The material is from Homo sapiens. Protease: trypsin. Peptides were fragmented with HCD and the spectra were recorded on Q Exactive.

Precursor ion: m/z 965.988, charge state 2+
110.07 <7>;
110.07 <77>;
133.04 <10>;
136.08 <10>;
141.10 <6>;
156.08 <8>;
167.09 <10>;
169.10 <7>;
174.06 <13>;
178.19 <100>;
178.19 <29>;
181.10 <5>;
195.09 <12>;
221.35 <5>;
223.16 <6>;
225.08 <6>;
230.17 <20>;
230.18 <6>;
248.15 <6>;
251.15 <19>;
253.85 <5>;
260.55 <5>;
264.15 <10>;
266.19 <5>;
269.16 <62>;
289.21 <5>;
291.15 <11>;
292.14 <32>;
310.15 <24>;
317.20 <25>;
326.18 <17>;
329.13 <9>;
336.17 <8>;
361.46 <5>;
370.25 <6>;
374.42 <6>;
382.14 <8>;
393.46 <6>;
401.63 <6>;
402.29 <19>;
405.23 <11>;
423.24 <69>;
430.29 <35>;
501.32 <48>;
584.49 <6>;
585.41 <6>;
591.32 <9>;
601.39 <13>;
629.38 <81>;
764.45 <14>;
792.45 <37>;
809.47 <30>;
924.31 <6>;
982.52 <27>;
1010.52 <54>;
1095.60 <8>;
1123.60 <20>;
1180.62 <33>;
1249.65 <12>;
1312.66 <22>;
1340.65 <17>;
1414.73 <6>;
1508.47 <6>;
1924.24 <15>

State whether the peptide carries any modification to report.
Yes, it has a TMT 6/10/11-plex tag on the N-terminus, dioxidation on W6 and carbamidomethylation on C9.

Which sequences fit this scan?
(+229.16)-SIAQYW(+31.99)LGC(+57.02)PAPGHL
P(correct): 90%

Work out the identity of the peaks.
269.16 [y2]; 326.18 [y3]; 423.24 [y4]; 591.32 [y6]; 317.20 [b1]; 430.29 [b2]; 501.32 [b3]; 629.38 [b4]; 792.45 [b5]; 1010.52 [b6]; 1123.60 [b7]; 1180.62 [b8]; 1340.65 [b9]; 251.15 [y2-H2O]; 405.23 [y4-H2O]; 289.21 [a1]; 402.29 [a2]; 601.39 [a4]; 764.45 [a5]; 982.52 [a6]; 1095.60 [a7]; 1312.66 [a9]; 141.10 [PA-CO internal]; 167.09 [GH-CO internal]; 169.10 [PA internal]; 195.09 [GH internal]; 292.14 [PGH internal]; 329.13 [C(+57.02)PA internal]; 382.14 [YW(+31.99) internal]; 110.07 [imm H]; 133.04 [imm C(cam)]; 136.08 [imm Y]; 230.17 [cleaved tag]

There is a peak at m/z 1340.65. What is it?
The ion at m/z 1340.65 is b9, corresponding to the first 9 residues (SIAQYWLGC), charge 1+.

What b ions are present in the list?
b1, b2, b3, b4, b5, b6, b7, b8 and b9.

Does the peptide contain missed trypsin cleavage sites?
No, none.

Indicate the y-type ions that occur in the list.
y2, y3, y4 and y6.